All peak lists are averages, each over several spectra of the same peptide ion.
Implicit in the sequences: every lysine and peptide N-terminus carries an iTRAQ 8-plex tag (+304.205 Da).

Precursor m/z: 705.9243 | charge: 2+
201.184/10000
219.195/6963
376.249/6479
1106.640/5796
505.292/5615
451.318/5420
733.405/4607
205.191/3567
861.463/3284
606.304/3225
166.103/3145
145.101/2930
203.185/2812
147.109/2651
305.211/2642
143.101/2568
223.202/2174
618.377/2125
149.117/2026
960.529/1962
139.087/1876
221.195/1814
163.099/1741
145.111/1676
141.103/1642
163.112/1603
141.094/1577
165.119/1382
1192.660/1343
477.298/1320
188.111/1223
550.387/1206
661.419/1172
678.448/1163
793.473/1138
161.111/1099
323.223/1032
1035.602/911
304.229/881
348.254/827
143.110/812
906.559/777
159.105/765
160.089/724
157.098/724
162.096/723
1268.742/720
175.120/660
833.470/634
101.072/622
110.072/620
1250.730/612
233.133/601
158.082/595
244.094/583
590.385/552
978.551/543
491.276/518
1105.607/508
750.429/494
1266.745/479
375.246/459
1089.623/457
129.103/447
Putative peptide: AEIDQVK, 99%
Explained intensity: 35% | From protein: Glycine dehydrogenase (decarboxylating) (gcvP, P33195) | Species: Escherichia coli | Order taken from the database: none
Peak identities:
201.184/10000 "unassigned"
219.195/6963 "unassigned"
376.249/6479 "b1"
1106.640/5796 "unassigned"
505.292/5615 "b2"
451.318/5420 "y1"
733.405/4607 "b4"
205.191/3567 "unassigned"
861.463/3284 "b5"
606.304/3225 "unassigned"
166.103/3145 "unassigned"
145.101/2930 "unassigned"
203.185/2812 "unassigned"
147.109/2651 "unassigned"
305.211/2642 "intact tag"
143.101/2568 "unassigned"
223.202/2174 "unassigned"
618.377/2125 "b3"
149.117/2026 "unassigned"
960.529/1962 "b6"
139.087/1876 "unassigned"
221.195/1814 "unassigned"
163.099/1741 "unassigned"
145.111/1676 "unassigned"
141.103/1642 "unassigned"
163.112/1603 "unassigned"
141.094/1577 "unassigned"
165.119/1382 "unassigned"
1192.660/1343 "unassigned"
477.298/1320 "a2"
188.111/1223 "unassigned"
550.387/1206 "y2"
661.419/1172 "y3-NH3"
678.448/1163 "y3"
793.473/1138 "y4"
161.111/1099 "unassigned"
323.223/1032 "unassigned"
1035.602/911 "y6"
304.229/881 "unassigned"
348.254/827 "a1"
143.110/812 "unassigned"
906.559/777 "y5"
159.105/765 "unassigned"
160.089/724 "unassigned"
157.098/724 "unassigned"
162.096/723 "unassigned"
1268.742/720 "unassigned"
175.120/660 "unassigned"
833.470/634 "a5"
101.072/622 "Q immonium"
110.072/620 "unassigned"
1250.730/612 "unassigned"
233.133/601 "unassigned"
158.082/595 "unassigned"
244.094/583 "unassigned"
590.385/552 "a3"
978.551/543 "unassigned"
491.276/518 "unassigned"
1105.607/508 "unassigned"
750.429/494 "unassigned"
1266.745/479 "unassigned"
375.246/459 "unassigned"
1089.623/457 "unassigned"
129.103/447 "unassigned"

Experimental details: The sample analysed here came from Escherichia coli. Note that fragmentation was by HCD.